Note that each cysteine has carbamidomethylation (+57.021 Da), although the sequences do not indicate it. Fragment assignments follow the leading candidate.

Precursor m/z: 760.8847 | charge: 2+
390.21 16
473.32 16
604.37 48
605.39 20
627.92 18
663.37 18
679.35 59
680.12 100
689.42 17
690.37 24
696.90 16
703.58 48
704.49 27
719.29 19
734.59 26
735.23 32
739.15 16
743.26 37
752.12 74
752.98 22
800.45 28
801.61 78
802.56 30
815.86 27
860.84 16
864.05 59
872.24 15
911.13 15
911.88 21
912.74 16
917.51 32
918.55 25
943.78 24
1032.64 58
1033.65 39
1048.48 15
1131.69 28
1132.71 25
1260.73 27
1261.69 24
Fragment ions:
m/z 390.21: b3
m/z 473.32: y4
m/z 604.37: b5 or y5
m/z 679.35: y12^2
m/z 703.58: y6
m/z 704.49: y6 M+1
m/z 719.29: b6
m/z 752.12: p-H2O^2
m/z 800.45: b7-H2O
m/z 802.56: y7
m/z 917.51: y8 or b8
m/z 1032.64: y9
m/z 1033.65: y9 M+1
m/z 1048.48: b9
m/z 1131.69: y10
m/z 1132.71: y10 M+1
m/z 1260.73: y11
m/z 1261.69: y11 M+1
First choice: YPEVDDVVMVQVK
Probability correct: 0.99
Theoretical neutral mass: 1519.7592 Da
Matched intensity: 49%
Bond coverage: 7 of 12
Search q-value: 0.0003
Source protein: S1 motif domain-containing protein (CHLRE_12g490000v5, A0A2K3D261)
Position in protein: 14-26
Organism: Chlamydomonas reinhardtii
Stretches of unproven order: V8-M9, V10-K13

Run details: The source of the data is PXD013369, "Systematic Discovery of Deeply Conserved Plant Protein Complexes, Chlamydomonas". Source species: Chlamydomonas reinhardtii. Recorded for this sample: run type: fraction series; strain: UTEX 2337 (cell wall-less); material: whole cells; extract: nuclear extract (CelLytic PN kit); method: size exclusion fractionation (BioSep-SEC-s4000), Orbitrap Fusion; fraction: 34. The enzyme used for digestion was trypsin. Fragment m/z values are accurate only to about 0.5.